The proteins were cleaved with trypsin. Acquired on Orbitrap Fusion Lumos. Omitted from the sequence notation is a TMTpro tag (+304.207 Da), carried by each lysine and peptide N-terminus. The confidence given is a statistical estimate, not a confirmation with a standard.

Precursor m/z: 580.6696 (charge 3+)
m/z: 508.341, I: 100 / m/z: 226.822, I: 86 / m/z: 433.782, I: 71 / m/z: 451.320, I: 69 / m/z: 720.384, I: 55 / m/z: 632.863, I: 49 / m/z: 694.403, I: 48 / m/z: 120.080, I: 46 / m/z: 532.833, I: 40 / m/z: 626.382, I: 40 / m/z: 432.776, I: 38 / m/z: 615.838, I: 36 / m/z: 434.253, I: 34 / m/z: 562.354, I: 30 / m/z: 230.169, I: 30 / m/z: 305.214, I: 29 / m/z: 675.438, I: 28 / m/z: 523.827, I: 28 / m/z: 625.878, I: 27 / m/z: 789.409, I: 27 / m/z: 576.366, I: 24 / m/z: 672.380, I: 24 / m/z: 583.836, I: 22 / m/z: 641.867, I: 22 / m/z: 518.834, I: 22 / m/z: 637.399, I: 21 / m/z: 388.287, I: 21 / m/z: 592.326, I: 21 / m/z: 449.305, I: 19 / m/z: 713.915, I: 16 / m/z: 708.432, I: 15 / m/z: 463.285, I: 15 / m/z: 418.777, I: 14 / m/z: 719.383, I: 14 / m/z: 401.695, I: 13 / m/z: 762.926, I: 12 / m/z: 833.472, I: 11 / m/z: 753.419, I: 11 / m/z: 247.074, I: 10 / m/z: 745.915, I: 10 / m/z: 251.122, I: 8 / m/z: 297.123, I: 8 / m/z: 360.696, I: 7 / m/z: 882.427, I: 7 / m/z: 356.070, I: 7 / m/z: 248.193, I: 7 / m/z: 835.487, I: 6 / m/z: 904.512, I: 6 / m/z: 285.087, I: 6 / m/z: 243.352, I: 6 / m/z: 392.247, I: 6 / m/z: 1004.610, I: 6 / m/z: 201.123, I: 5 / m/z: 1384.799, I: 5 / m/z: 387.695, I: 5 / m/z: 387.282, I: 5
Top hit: SAEQLAQAWK, 0.99
Calculated mass: 1738.9863 Da
Precursor mass error: +0.4 ppm
Bonds covered: 9 of 9
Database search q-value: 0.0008
Precursor neutral mass: 1738.987 Da
Ions assigned:
m/z: 508.341, I: 100, assignment: ? / m/z: 226.822, I: 86, assignment: ? / m/z: 433.782, I: 71, assignment: ? / m/z: 451.320, I: 69, assignment: y1 / m/z: 720.384, I: 55, assignment: b4 / m/z: 632.863, I: 49, assignment: ? / m/z: 694.403, I: 48, assignment: ? / m/z: 120.080, I: 46, assignment: ? / m/z: 532.833, I: 40, assignment: ? / m/z: 626.382, I: 40, assignment: ? / m/z: 432.776, I: 38, assignment: ? / m/z: 615.838, I: 36, assignment: ? / m/z: 434.253, I: 34, assignment: ? / m/z: 562.354, I: 30, assignment: ? / m/z: 230.169, I: 30, assignment: ? / m/z: 305.214, I: 29, assignment: whole tag / m/z: 675.438, I: 28, assignment: ? / m/z: 523.827, I: 28, assignment: ? / m/z: 625.878, I: 27, assignment: ? / m/z: 789.409, I: 27, assignment: ? / m/z: 576.366, I: 24, assignment: ? / m/z: 672.380, I: 24, assignment: ? / m/z: 583.836, I: 22, assignment: ? / m/z: 641.867, I: 22, assignment: ? / m/z: 518.834, I: 22, assignment: ? / m/z: 637.399, I: 21, assignment: y2 / m/z: 388.287, I: 21, assignment: ? / m/z: 592.326, I: 21, assignment: b3 / m/z: 449.305, I: 19, assignment: ? / m/z: 713.915, I: 16, assignment: ? / m/z: 708.432, I: 15, assignment: y3 / m/z: 463.285, I: 15, assignment: b2 / m/z: 418.777, I: 14, assignment: ? / m/z: 719.383, I: 14, assignment: ? / m/z: 401.695, I: 13, assignment: ? / m/z: 762.926, I: 12, assignment: ? / m/z: 833.472, I: 11, assignment: b5 / m/z: 753.419, I: 11, assignment: ? / m/z: 247.074, I: 10, assignment: ? / m/z: 745.915, I: 10, assignment: ? / m/z: 251.122, I: 8, assignment: ? / m/z: 297.123, I: 8, assignment: ? / m/z: 360.696, I: 7, assignment: ? / m/z: 882.427, I: 7, assignment: ? / m/z: 356.070, I: 7, assignment: ? / m/z: 248.193, I: 7, assignment: ? / m/z: 835.487, I: 6, assignment: ? / m/z: 904.512, I: 6, assignment: b6 / m/z: 285.087, I: 6, assignment: ? / m/z: 243.352, I: 6, assignment: ? / m/z: 392.247, I: 6, assignment: b1 / m/z: 1004.610, I: 6, assignment: ? / m/z: 201.123, I: 5, assignment: ? / m/z: 1384.799, I: 5, assignment: ? / m/z: 387.695, I: 5, assignment: ? / m/z: 387.282, I: 5, assignment: ?